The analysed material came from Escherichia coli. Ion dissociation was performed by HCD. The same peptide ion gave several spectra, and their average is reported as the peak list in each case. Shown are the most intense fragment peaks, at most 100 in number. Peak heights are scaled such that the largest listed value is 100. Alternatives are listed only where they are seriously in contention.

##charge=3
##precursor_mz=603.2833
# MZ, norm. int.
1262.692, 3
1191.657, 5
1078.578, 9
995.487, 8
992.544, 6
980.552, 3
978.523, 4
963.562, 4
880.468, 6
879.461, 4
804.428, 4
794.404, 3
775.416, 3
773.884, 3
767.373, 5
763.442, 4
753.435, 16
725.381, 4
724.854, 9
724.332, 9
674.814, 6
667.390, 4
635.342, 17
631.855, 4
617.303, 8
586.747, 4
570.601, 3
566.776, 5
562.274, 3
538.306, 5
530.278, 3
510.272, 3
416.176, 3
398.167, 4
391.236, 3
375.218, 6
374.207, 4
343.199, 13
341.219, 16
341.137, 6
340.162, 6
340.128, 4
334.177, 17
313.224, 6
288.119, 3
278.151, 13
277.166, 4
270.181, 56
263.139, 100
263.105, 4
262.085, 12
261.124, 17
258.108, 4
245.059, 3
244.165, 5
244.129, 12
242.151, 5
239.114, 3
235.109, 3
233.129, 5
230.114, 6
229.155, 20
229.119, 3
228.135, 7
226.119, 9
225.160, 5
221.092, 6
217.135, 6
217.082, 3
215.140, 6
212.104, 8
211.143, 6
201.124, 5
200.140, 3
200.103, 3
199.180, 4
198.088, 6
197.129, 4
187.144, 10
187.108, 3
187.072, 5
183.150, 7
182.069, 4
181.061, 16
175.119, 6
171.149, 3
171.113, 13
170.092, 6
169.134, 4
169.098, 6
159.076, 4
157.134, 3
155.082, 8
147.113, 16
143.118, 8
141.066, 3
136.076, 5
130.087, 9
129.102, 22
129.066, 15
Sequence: NM[+15.9949]VVDTHDINDFIMK (prob. 0.99)
PTMs: oxidation on M2
Molecular formula: C77H122N20O26S2
Intensity explained: 19%
Peak assignments: 129.10 is y1-H2O | 261.12 is y2-NH3 | 147.11 is y1 | 278.15 is y2 | 262.09 is b2 | 130.09 is y1-NH3 | 995.49 is y8 | 617.30 is y10^2+ | 198.09 is b2-CH4SO | 674.81 is y11^2+ | 880.47 is y7 | 767.37 is y6 | 566.78 is y9^2+ | 538.31 is y4 | 374.21 is y3-NH3 | 773.88 is y13^2+ | 245.06 is b2-NH3 | 391.24 is y3